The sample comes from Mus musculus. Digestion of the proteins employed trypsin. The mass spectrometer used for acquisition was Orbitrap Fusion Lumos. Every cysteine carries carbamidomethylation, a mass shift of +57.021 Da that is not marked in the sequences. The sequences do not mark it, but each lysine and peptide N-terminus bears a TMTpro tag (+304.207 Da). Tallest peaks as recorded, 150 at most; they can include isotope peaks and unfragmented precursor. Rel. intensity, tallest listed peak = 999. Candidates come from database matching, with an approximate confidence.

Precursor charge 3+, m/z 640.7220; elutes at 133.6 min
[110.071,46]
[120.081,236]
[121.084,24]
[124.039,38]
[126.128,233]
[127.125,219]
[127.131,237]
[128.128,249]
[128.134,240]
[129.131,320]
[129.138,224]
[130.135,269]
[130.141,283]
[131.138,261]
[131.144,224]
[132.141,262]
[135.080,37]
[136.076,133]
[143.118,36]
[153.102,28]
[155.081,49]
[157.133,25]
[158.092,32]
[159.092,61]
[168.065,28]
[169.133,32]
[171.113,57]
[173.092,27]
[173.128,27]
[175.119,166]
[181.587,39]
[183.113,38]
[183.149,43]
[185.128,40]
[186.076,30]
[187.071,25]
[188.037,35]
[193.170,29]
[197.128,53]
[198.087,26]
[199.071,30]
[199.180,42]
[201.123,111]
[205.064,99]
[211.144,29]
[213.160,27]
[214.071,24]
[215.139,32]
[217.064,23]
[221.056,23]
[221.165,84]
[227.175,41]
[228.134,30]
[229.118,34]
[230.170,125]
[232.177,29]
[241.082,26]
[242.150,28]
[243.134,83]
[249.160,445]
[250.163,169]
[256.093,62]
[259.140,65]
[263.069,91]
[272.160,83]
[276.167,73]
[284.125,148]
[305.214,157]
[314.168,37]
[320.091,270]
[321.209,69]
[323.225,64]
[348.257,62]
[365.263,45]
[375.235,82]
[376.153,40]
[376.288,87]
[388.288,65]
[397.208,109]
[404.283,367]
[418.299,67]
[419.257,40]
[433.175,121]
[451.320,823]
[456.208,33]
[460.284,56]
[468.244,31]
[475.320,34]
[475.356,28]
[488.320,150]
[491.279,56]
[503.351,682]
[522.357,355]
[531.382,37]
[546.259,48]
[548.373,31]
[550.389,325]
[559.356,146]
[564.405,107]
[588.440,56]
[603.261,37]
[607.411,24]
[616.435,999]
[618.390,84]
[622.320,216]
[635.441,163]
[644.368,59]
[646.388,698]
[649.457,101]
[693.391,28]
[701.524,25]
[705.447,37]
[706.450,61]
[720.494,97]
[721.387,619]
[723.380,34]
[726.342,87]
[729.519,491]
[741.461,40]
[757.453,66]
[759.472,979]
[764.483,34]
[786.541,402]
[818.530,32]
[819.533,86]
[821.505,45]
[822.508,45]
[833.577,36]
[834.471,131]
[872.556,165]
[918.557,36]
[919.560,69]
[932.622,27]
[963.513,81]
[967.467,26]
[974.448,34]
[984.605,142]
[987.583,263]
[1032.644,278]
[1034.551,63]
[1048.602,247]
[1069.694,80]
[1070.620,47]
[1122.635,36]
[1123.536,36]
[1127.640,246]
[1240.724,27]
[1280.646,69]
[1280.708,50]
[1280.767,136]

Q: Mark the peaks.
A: 175.12 (y1 +R), 276.17 (y2 +T), 375.24 (y3 +V), 488.32 (y4 +L), 559.36 (y5 +A), 646.39 (y6 +S), 759.47 (y7 +L), 872.56 (y8 +I), 987.58 (y9 +D), 404.28 (b1 +V), 503.35 (b2 +V), 616.44 (b3 +L), 729.52 (b4 +L), 786.54 (b5 +G), 1048.60 (b7 +M[Oxidation]D), 158.09 (y1-NH3), 259.14 (y2-NH3), 741.46 (y7-H2O), 1070.62 (y10-CH4SO), 1127.64 (y11-CH4SO), 1240.72 (y12-CH4SO), 984.61 (b7-CH4SO), 376.29 (a1), 475.36 (a2), 588.44 (a3), 701.52 (a4), 143.12 (int LG-CO), 157.13 (int AL-CO), 171.11 (int LG), 173.13 (int LS-CO), 183.11 (int LS-H2O), 185.13 (int AL), 199.18 (int LL-CO), 201.12 (int LS), 205.06 (int GM[Oxidation]), 213.16 (int VL), 227.18 (int LL), 229.12 (int DI), 263.07 (int M[Oxidation]D), 272.16 (int LSA), 320.09 (int GM[Oxidation]D), 376.15 (int M[Oxidation]DI), 433.18 (int LGM[Oxidation]D), 305.21 (cleaved tag), 126.13 (reporter), 127.13 (reporter), 127.13 (reporter), 128.13 (reporter), 128.13 (reporter), 129.13 (reporter), 129.14 (reporter), 130.14 (reporter), 130.14 (reporter), 131.14 (reporter), 131.14 (reporter), 132.14 (reporter)

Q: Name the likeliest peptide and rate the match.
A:
1) VVLLGM[Oxidation]DILSALVTR	almost certain

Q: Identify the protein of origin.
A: CLIP-associating protein 1 (Clasp1, Q80TV8), residues 66 to 80.

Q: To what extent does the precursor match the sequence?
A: The computed m/z is 640.7223; the error is therefore -0.4 ppm.